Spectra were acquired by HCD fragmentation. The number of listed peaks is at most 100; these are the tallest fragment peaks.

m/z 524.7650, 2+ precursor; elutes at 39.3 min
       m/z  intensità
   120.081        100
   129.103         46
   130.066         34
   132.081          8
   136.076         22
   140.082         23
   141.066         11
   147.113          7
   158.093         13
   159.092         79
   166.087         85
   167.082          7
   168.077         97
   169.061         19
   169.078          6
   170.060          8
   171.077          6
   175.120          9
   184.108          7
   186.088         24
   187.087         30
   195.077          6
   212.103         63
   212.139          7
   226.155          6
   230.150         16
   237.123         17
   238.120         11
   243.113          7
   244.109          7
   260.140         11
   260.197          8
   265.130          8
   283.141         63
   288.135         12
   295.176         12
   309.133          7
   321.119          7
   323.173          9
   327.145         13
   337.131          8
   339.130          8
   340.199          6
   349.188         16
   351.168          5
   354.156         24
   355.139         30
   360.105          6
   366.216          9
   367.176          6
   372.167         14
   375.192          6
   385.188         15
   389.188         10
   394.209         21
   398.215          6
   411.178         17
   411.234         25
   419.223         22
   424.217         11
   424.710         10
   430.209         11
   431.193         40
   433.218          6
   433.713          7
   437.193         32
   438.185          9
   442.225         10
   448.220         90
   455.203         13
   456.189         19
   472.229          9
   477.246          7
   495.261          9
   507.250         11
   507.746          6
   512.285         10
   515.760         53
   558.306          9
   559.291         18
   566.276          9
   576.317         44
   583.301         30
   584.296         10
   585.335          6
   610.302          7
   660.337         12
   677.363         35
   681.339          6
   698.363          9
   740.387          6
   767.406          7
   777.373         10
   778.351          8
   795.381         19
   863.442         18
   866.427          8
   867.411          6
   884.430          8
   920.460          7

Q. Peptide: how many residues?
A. It contains 9 residues.

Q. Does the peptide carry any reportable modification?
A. No.

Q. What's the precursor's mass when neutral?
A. 1047.515 Da, calculated as (m/z − 1.00728) × 2.

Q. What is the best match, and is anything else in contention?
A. QGWTKPNAF, 99%

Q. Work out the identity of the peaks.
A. 120.081 (imm F); 158.093 (a(2)); 159.092 (imm W); 166.087 (y(1)); 168.077 (b(2)-H2O); 169.061 (b(2)-NH3); 169.078 (b(2)-H2O 13C); 184.108 (PN-CO internal); 186.088 (b(2)); 212.103 (PN internal); 212.139 (TK-H2O internal); 226.155 (KP internal); 230.150 (TK internal); 237.123 (y(2)); 244.109 (GW internal); 260.140 (WT-CO internal); 283.141 (PNA internal); 288.135 (WT internal); 340.199 (KPN internal); 351.168 (y(3)); 354.156 (b(3)-H2O); 355.139 (b(3)-NH3); 372.167 (b(3)); 411.234 (KPNA internal); 430.209 (y(4)-H2O); 431.193 (y(4)-NH3); 433.218 (b(8)-H2O 2+); 433.713 (b(8)-NH3 2+); 442.225 (b(8) 2+); 448.220 (y(4)); 455.203 (b(4)-H2O); 456.189 (b(4)-NH3); 515.760 (prec-H2O 2+); 559.291 (y(5)-NH3); 576.317 (y(5)); 583.301 (b(5)-H2O); 660.337 (y(6)-NH3); 677.363 (y(6)); 681.339 (b(6)-NH3); 698.363 (b(6)); 795.381 (b(7)-NH3); 863.442 (y(7)); 920.460 (y(8))

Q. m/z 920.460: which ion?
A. m/z 920.460 represents y(8), namely the last 8 residues (GWTKPNAF), charge 1+.

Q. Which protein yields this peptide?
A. Helicase SRCAP (SRCAP, Q6ZRS2), residues 710 to 718.